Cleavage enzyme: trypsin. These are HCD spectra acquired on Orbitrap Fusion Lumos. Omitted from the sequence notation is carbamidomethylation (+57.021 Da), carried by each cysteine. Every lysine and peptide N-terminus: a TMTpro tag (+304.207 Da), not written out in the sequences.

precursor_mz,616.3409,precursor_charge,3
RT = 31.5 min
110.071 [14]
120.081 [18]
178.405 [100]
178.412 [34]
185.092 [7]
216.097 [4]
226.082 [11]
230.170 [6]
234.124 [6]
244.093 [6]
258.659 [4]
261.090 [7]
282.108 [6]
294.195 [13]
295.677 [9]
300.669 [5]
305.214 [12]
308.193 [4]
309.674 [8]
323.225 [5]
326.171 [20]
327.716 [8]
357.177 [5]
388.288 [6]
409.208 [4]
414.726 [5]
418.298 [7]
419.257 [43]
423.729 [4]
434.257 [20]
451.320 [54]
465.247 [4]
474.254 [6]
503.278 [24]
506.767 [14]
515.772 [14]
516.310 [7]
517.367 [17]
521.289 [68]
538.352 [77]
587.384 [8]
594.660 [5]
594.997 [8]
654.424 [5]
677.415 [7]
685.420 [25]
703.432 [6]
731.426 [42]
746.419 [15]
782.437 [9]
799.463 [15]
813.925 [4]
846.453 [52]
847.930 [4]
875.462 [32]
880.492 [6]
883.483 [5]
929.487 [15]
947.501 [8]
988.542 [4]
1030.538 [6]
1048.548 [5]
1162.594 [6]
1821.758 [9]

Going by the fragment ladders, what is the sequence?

The precursor has m/z 616.3409 and charge 3+, which gives a neutral mass of 1846.001 Da.

y series, C-terminal end first, starting from the mass of water plus a proton (19.018):
y1 451.320: +432.302 = K(+304.21)
y2 538.352: +87.032 = S
y3 685.420: +147.068 = F
y4 799.463: +114.043 = N
End of the y ladder to MH+: 1047.55 = unidentified residues

Stepping through the b ions from the N-terminus, beginning from a proton (1.007):
b1 434.257: +433.250 = E with the terminal +304.21
b2 521.289: +87.032 = S
b4 731.426: +210.137 = a gap that fits L/I + P (order open)
b5 846.453: +115.027 = D
b6 947.501: +101.048 = T
b7 1048.548: +101.047 = T
b8 1162.594: +114.046 = N
How far from the last b ion to MH+ minus water? 666.40 = unidentified residues

So far the sequence reads ES[210.137]DTTNFSK, with masses in place of the unread parts.

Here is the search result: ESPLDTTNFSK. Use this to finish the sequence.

PL accounts for the 210.137 gap (calc. 210.137).
The peptide's calculated mass is 1845.997 Da.

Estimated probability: 0.99
Labelled peaks: 120.081 -> imm(F), 185.092 -> internal-SP, 216.097 -> internal-TN, 305.214 -> cleaved tag, 326.171 -> internal-PLD, 434.257 -> b1, 451.320 -> y1, 503.278 -> b2-H2O, 521.289 -> b2, 538.352 -> y2, 685.420 -> y3, 703.432 -> a4, 731.426 -> b4, 782.437 -> y4-NH3, 799.463 -> y4, 846.453 -> b5, 883.483 -> y5-NH3, 929.487 -> b6-H2O, 947.501 -> b6, 1030.538 -> b7-H2O, 1048.548 -> b7, 1162.594 -> b8